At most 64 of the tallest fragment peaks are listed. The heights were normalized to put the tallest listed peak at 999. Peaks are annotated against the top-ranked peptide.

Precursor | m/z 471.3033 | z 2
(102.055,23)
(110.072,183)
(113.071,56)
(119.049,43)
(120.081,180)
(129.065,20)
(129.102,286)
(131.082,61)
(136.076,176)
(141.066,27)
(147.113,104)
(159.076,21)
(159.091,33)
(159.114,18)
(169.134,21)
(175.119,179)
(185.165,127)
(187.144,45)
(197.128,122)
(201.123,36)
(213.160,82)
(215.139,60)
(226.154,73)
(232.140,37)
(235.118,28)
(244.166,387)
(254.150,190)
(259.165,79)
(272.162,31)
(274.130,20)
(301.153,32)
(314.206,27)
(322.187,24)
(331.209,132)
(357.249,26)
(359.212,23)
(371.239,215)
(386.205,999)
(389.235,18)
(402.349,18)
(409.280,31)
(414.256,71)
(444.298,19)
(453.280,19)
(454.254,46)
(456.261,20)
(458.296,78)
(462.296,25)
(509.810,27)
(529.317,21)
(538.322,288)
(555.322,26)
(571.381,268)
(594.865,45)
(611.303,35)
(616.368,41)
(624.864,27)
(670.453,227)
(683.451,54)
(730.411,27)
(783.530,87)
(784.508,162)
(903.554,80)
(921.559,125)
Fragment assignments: {"147.113": "y1 +K", "244.166": "y2 +P", "357.249": "y3 +I", "458.296": "y4 +T", "571.381": "y5 +I", "670.453": "y6 +V", "783.530": "y7 +L", "159.076": "b2 +GT", "272.162": "b3 +L", "129.102": "y1-H2O", "226.154": "y2-H2O", "141.066": "b2-H2O", "254.150": "b3-H2O", "131.082": "a2", "462.296": "precursor-H2O^2", "314.206": "int. TLV"}
Plausible peptides:
1. GTLVITIPK [99%]
Modified residues: none
Bonds covered: 7 of 8
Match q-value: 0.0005

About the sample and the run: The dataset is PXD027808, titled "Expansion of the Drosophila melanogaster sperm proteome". The sample was prepared from Drosophila melanogaster. Sample details: strain: w1118; material: sperm from seminal vesicles; time: 7 days old; medium: cornmeal medium. Proteolysis was carried out with trypsin. Recorded on Q Exactive.